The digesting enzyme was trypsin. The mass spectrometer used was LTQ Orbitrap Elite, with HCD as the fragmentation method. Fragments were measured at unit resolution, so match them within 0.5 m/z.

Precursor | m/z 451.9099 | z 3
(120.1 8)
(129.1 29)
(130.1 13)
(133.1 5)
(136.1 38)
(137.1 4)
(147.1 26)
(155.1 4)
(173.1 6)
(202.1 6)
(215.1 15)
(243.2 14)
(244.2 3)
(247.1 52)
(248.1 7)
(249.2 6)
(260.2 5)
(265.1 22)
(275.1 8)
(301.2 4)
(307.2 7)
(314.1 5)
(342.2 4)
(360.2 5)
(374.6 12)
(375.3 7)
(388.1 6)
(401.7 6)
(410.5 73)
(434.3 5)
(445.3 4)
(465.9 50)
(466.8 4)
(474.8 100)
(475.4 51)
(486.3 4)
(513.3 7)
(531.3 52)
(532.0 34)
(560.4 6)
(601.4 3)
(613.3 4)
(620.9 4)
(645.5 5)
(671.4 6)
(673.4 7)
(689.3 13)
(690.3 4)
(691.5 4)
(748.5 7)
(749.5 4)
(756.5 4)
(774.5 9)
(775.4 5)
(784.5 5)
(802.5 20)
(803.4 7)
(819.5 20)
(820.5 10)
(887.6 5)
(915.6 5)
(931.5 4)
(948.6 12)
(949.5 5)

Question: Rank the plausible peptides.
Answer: EYIEAFRANLK 99%

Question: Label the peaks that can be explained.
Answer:
mz,ion
147.1,y1
260.2,y2
445.3,y4
601.4,y5
301.2,y5²⁺
748.5,y6
819.5,y7
410.5,y7²⁺
948.6,y8
474.8,y8²⁺
531.3,y9²⁺
129.1,y1-H2O
243.2,y2-NH3
802.5,y7-NH3
465.9,y8-H2O²⁺
275.1,b2-H2O
265.1,a2
374.6,y6²⁺ or y3
120.1,Imm-F
136.1,Imm-Y
749.5,y6+i
803.4,y7-NH3+i
820.5,y7+i
949.5,y8+i

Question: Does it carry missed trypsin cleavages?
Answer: Missed after R7; count 1.